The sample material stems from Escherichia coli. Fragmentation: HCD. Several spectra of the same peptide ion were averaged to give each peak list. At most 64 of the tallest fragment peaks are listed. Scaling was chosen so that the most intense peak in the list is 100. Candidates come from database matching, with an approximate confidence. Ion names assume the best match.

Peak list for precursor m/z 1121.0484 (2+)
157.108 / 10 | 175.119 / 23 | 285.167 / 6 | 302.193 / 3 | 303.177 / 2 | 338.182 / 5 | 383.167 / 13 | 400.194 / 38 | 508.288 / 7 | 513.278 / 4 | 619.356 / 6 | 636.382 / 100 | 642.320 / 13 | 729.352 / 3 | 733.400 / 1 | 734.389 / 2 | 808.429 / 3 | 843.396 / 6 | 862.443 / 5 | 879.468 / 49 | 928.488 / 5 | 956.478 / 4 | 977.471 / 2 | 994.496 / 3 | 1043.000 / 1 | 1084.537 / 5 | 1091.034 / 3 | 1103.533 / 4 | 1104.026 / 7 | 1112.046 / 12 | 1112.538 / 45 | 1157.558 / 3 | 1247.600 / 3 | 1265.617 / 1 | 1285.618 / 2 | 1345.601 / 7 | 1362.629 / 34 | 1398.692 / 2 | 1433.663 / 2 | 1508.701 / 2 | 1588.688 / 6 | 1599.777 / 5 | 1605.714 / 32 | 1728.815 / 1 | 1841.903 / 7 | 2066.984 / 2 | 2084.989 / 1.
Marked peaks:
175.119,y1 +R
338.182,y2 +Y
508.288,y4 +GI
636.382,y5 +K
808.429,y7 +GD
879.468,y8 +A
994.496,y9 +D
1157.558,y10 +Y
1285.618,y11 +Q
1398.692,y12 +L
1599.777,y14 +SN
1728.815,y15 +E
1841.903,y16 +I
2084.989,y18 +QD
1043.000,y18^2
285.167,b2 +RQ
400.194,b3 +D
513.278,b4 +I
642.320,b5 +E
729.352,b6 +S
843.396,b7 +N
956.478,b8 +L
1084.537,b9 +Q
1247.600,b10 +Y
1362.629,b11 +D
1433.663,b12 +A
1605.714,b14 +GD
2066.984,b18
157.108,y1-18
619.356,y5-17
733.400,y6-18
734.389,y6-17
862.443,y8-17
977.471,y9-17
383.167,b3-17
1345.601,b11-17
1588.688,b14-17
928.488,a8
1112.046,parent-18^2
1112.538,parent-17^2
Putative peptide: RQDIESNLQYDAGDKGIYR
Conf.: 99%
Also possible: -
PTMs: none
Monoisotopic mass: 2240.0822 Da
Cleavages seen: 16 of 18
Protein: Glutamine--fructose-6-phosphate aminotransferase [isomerizing] (glmS, P17169)
Protein positions: 232-250
Protein's organism: Escherichia coli
Residues the ladder does not order: G13-D14, G16-I17